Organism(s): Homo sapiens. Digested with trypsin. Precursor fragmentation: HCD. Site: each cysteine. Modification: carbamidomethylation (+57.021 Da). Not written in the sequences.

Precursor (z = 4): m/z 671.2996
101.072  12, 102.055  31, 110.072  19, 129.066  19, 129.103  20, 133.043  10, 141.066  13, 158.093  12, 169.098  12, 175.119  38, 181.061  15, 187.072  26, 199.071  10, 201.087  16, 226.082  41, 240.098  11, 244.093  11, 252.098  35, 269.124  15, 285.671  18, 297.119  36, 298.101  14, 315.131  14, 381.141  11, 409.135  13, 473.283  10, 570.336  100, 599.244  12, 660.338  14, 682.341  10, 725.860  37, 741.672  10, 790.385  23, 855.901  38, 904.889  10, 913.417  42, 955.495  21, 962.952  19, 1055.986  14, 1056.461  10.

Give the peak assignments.
175.119 -> y1 +R, 473.283 -> y4 +AVQ, 570.336 -> y5 +P, 285.671 -> y5++, 955.495 -> y9, 682.341 -> y12++ +HRN(deam), 725.860 -> y13++ +S, 790.385 -> y14++ +E, 855.901 -> y15++ +M, 913.417 -> y16++ +D, 962.952 -> y17++ +V, 1055.986 -> y19++ +GE, 244.093 -> b2 +EN, 315.131 -> b3 +A, 158.093 -> y1-NH3, 226.082 -> b2-H2O, 297.119 -> b3-H2O, 298.101 -> b3-NH3, 102.055 -> a1, 169.098 -> internal PA, 187.072 -> internal GE, 201.087 -> internal AE, 101.072 -> immonium Q, 110.072 -> immonium H

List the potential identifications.
ENAEQGEVDMESHRN(deam)ANAEPAVQR (85%); alternatively ENAEQGEVDMESHRNAN(deam)AEPAVQR (10%)
The fragments leave the site open.

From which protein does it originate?
CD99 antigen (CD99, P14209), residues 157 to 180.

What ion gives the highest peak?
The peak at m/z 570.336 comes from y5, that is, the last 5 residues (PAVQR), charge 1+.

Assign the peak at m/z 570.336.
Ion: y5. m/z: 570.336. Corresponds to the last 5 residues (PAVQR), charge 1+.